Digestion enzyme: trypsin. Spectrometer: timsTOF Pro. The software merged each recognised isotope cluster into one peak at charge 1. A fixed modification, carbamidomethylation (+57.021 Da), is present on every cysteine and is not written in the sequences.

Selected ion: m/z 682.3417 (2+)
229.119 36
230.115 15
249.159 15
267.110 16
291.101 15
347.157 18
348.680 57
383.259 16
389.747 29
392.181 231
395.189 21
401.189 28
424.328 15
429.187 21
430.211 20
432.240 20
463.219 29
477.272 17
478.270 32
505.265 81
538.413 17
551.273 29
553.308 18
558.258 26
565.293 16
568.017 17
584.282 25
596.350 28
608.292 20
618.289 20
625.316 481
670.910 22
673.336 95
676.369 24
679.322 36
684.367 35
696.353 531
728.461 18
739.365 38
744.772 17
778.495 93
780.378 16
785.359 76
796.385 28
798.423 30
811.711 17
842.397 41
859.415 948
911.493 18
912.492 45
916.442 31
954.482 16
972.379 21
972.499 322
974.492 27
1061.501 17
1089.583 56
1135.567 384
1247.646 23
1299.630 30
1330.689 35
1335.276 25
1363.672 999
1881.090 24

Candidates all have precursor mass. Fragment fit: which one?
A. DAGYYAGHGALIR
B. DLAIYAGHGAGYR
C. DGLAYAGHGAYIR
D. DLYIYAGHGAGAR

D fits best. In terms of matched b and y ions, the counts are 0 for A, 2 for B, 1 for C and 13 for D.

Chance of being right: 0.99
Fragment matches:
  229.12 b2
  348.68 y8^2
  392.18 b3
  429.19 int YAGH
  430.21 y9^2
  477.27 a4
  505.27 b4
  551.27 y6-NH3
  608.29 y7-NH3
  625.32 y7
  673.34 p-H2O^2
  679.32 y8-NH3
  696.35 y8
  739.37 b6
  796.39 b7
  859.42 y9
  972.50 y10
  1061.50 b10
  1135.57 y11
  1363.67 p